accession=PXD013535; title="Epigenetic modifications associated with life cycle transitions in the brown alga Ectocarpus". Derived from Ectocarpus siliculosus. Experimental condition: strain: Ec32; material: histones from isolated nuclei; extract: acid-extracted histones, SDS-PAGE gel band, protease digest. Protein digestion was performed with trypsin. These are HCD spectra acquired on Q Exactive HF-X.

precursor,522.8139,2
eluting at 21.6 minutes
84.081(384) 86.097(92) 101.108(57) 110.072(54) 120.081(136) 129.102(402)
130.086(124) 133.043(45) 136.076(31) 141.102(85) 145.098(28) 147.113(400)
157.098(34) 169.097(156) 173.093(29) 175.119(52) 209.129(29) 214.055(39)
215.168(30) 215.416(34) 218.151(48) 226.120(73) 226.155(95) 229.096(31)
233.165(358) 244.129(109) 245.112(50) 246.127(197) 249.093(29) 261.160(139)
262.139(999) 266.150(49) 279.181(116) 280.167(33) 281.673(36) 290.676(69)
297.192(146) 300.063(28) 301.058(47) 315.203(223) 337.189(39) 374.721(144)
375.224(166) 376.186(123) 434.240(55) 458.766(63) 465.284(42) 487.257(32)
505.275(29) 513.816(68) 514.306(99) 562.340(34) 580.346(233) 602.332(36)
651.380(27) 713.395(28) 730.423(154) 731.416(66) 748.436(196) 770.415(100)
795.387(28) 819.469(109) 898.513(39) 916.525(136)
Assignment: KPAPAPPAPAK
Estimated confidence: very high
PTMs: none
Calculated monoisotopic mass: 1043.6128 Da
Protein match: Uncharacterized protein (Esi_0311_0009, D7FWQ9)
Location: 126-136
Species: Ectocarpus siliculosus
Assignments:
147.113  y1
218.151  y2
315.203  y3
580.346  y6
290.676  y6++
651.380  y7
748.436  y8
374.721  y8++
819.469  y9
916.525  y10
458.766  y10++
226.155  b2
297.192  b3
465.284  b5
562.340  b6
281.673  b6++
730.423  b8
898.513  b10
129.102  y1-H2O
130.086  y1-NH3
731.416  y8-NH3
209.129  b2-NH3
279.181  b3-H2O
280.167  b3-NH3
713.395  b8-NH3
101.108  a1
514.306  p-NH3++
266.150  int PAP
337.189  int PAPA
434.240  int PAPAP
84.081  imm(K-NH3)